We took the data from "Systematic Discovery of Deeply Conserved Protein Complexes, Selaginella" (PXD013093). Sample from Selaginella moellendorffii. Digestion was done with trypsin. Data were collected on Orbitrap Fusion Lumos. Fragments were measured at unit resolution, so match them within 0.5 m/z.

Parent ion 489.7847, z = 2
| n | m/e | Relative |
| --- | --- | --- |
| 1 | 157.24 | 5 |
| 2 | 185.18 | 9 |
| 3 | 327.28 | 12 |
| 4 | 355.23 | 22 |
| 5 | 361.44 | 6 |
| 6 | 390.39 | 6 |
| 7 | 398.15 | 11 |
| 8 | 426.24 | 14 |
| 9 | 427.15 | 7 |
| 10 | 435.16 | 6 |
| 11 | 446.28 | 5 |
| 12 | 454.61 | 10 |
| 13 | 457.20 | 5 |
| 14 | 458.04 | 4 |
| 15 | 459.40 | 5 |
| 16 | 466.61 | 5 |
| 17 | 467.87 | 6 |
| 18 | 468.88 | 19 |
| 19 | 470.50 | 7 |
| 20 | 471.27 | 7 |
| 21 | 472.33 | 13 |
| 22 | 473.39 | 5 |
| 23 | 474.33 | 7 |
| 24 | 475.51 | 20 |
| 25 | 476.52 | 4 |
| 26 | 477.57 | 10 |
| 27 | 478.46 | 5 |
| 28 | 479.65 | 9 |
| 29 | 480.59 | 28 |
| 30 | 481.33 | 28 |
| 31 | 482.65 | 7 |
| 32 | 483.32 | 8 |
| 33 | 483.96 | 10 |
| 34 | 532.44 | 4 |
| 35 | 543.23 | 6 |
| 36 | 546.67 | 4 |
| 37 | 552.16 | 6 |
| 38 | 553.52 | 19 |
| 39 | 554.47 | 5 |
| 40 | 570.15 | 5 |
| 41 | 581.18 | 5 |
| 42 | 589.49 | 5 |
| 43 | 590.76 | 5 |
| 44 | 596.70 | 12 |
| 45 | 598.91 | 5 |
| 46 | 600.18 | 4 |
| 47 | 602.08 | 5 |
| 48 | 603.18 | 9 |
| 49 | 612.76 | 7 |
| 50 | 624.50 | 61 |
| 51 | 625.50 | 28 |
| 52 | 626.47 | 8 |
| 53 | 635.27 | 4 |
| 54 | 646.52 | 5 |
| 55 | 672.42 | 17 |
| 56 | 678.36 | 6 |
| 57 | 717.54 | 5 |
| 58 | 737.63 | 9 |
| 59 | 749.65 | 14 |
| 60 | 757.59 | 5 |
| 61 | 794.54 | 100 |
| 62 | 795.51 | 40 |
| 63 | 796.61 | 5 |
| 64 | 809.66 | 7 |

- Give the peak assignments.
  * 390.39 = y(4)
* 553.52 = y(5) +Y
* 624.50 = y(6) +A
* 737.63 = y(7) +I
* 794.54 = y(8) +G
* 398.15 = y(8)^2
* 454.61 = y(9)^2 +L
* 185.18 = b(2) +AL
* 355.23 = b(4) +GI
* 426.24 = b(5) +A
* 589.49 = b(6) +Y
* 757.59 = b(8)-18
* 157.24 = a(2)
* 327.28 = a(4)
* 554.47 = y(5) M+1
* 625.50 = y(6) M+1
* 795.51 = y(8) M+1

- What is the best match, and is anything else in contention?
  ALGIAYSVGK [99%]

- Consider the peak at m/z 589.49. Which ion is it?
  m/z 589.49 corresponds to b(6), i.e. the first 6 residues (ALGIAY), charge 1+.

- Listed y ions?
  y4, y5, y6, y7, y8 and y9.

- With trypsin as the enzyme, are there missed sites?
  No, none.

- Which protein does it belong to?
  Dihydrolipoyl dehydrogenase (SELMODRAFT_445122, D8SFW3), residues 413 to 422 (other genes whose proteins hold it: 1).